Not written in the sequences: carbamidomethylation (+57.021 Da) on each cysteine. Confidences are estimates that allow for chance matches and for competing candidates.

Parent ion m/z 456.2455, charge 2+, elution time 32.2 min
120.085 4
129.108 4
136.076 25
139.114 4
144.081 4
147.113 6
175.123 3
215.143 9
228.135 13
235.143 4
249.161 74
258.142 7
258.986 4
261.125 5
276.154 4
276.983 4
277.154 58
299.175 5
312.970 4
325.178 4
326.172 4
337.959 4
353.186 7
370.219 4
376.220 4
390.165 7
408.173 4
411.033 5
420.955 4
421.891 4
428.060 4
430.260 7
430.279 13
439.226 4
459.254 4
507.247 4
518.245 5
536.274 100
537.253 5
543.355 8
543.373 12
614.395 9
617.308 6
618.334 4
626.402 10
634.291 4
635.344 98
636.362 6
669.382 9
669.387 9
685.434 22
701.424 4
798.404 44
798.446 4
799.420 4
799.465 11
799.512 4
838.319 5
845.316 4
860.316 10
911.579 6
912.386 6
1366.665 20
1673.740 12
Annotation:
136.076: immonium Y
147.113: y1
249.161: a2
258.142: y2-H2O
261.125: internal-PY
276.154: y2
277.154: b2
376.220: b3
390.165: internal-PYE
439.226: y3
536.274: y4
618.334: b5-H2O
635.344: y5
798.404: y6
Possible sequences:
1. LYVPYEK, confident
Mods: none
Chemical formula: C45H66N8O12
Monoisotopic mass: 910.4800 Da
Error: -3.9 ppm
Share of listed intensity explained: 57%
Bond coverage: 6 of 6
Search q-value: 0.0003
Observed mass: 910.476 Da

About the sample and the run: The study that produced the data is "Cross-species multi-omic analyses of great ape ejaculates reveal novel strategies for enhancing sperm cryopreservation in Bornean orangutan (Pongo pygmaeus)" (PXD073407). Organisms in this study: Pan troglodytes and Pongo pygmaeus. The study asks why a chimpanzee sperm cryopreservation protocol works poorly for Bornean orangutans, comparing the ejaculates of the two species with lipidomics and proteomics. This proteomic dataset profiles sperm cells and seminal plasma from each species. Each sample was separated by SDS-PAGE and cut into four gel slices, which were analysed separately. Sample conditions: material: seminal plasma. Protease: trypsin. The experiment used Orbitrap Fusion as its mass spectrometer.